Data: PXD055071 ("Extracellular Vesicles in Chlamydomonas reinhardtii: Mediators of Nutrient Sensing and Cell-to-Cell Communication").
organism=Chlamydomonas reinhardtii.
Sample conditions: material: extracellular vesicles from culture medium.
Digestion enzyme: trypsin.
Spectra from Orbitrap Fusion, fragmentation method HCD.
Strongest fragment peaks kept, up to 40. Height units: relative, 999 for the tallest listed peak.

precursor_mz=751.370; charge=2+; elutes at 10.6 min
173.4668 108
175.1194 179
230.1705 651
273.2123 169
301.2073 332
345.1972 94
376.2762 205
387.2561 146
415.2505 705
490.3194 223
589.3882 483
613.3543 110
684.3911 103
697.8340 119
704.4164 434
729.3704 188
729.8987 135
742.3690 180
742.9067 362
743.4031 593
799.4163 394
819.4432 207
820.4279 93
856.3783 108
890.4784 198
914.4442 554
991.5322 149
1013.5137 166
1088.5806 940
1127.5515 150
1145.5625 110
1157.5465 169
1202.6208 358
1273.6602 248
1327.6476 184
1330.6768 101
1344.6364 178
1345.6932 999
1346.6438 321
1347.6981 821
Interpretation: [+229.1629]-DTTVSSYATGDR [60%] or none of these [40%]
Ions assigned:
175.1194 → y1
856.3783 → y8
1157.5465 → y11
345.1972 → b1
820.4279 → b6
742.3690 → p-18^2+
230.1705 → cleaved tag